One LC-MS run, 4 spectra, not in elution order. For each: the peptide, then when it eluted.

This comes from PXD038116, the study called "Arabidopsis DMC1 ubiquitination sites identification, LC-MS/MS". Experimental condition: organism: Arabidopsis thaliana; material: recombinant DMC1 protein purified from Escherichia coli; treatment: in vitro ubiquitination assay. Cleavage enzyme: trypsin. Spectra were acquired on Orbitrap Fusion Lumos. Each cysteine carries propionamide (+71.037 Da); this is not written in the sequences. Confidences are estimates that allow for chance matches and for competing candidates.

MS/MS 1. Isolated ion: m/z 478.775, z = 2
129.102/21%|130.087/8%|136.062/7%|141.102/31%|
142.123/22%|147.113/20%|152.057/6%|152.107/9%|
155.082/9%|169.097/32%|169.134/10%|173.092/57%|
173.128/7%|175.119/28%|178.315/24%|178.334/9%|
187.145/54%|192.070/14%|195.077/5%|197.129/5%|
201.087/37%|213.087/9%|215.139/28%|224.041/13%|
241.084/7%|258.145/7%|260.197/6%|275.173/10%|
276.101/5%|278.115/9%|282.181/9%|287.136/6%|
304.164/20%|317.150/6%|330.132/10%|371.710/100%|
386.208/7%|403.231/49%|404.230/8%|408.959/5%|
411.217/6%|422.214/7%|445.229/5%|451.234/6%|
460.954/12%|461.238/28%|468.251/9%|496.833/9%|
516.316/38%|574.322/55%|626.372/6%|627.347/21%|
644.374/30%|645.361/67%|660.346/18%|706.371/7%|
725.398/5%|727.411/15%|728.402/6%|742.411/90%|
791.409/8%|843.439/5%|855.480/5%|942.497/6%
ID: LTPALGQ[+0.9840]QK, probability 0.85; LTPALGQQ[+0.9840]K, probability 0.10
The doubt is over which residue is modified.
Fragment assignments for the first candidate:
371.71 y7^2
742.41 y7
645.36 y6
574.32 y5
187.15 a2
461.24 y4
215.14 b2
129.10 y1-18
147.11 y1
275.17 y2
468.25 int(PALGQ[+0.9840])
282.18 int(PAL)
130.09 y1-17
386.21 y3-18
258.15 y2-17
197.13 b2-18
Recorded at 27.4 min

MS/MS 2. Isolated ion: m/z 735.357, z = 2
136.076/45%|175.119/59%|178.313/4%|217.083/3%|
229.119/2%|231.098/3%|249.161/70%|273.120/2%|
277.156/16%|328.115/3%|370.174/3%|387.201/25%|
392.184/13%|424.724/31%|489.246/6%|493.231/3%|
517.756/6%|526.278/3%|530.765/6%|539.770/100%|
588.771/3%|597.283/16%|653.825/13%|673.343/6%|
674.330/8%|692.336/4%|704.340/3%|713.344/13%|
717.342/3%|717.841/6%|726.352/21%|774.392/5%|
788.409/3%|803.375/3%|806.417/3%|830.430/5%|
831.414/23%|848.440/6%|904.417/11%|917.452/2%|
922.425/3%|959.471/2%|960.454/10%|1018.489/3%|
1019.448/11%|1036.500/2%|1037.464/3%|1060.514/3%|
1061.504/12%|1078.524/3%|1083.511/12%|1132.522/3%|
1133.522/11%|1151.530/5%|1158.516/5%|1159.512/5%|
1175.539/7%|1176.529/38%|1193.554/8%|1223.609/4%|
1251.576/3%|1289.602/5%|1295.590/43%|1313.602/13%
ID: YIDTEGTFRPDR, probability 0.99
Fragment assignments:
539.77 y9^2
249.16 a2
175.12 y1
136.08 imm Y
1295.59 b11
1176.53 y10-17
424.72 y7^2
387.20 y3
831.41 y7-17
726.35 prec-18^2
597.28 y10^2
277.16 b2
653.83 y11^2
392.18 b3
1061.50 y9-17
1083.51 b9
960.45 y8-17
1193.55 y10
1175.54 y10-18
530.77 y9-18^2
673.34 y5-17
848.44 y7
489.25 y8^2
774.39 y6-17
830.43 y7-18
588.77 y10-17^2
493.23 b4
231.10 int(TE)
217.08 int(DT)
526.28 y4-17
370.17 y3-17
1078.52 y9
1060.51 y9-18
229.12 int(ID)
273.12 y2-17
959.47 y8-18
Recorded at 39.4 min

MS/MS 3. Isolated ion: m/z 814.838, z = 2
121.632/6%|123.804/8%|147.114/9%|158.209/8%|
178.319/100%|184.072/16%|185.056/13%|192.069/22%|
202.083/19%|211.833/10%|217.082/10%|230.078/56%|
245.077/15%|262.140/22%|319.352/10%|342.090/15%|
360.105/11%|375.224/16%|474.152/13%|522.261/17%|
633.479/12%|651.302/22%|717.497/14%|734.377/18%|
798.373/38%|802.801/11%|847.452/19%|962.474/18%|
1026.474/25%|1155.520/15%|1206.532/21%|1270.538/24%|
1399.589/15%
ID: NDEDEDLFEM[+15.9949]IDK, probability 0.99
Fragment assignments:
230.08 b2
798.37 y6
1026.47 y8
1270.54 y10
651.30 y5
262.14 y2
202.08 a2
847.45 y7-64
734.38 y6-64
522.26 y4
375.22 y3
1155.52 y9
342.09 b3-17
1399.59 y11
245.08 int(DE)
474.15 b4
360.11 int(DED)
217.08 int(DE-28)
147.11 y1
Recorded at 51.8 min

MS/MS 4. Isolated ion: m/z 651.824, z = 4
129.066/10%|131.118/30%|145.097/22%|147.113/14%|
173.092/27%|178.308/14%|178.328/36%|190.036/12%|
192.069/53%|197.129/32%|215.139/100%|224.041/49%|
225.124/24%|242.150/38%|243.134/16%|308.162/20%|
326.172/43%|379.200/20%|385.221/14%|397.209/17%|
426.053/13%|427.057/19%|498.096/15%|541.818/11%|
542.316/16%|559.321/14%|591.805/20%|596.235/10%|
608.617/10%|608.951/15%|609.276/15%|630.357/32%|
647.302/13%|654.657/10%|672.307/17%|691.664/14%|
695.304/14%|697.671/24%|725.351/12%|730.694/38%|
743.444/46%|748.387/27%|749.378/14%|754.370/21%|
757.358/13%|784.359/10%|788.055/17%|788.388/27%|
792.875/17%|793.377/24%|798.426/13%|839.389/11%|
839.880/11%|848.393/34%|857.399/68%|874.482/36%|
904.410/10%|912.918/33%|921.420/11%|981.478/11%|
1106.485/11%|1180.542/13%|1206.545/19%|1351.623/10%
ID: EITAVEDDHVVVDGNHMLAGQNLK, probability 0.99
Fragment assignments:
215.14 a2
857.40 b16-17^2
743.44 y7
326.17 b3-18
242.15 int(LAG)
730.69 y20^3
874.48 y8
630.36 y6
173.09 int(TA)
748.39 y14^2
788.39 y22^3 isotope
697.67 y19^3
225.12 b2-18
145.10 int(TA-28)
754.37 y21^3
591.81 y11^2
397.21 b4-18
788.06 y22^3
243.13 b2
559.32 y5
147.11 y1
981.48 y18^2
654.66 y18^3
129.07 int(AG)
Recorded at 45.8 min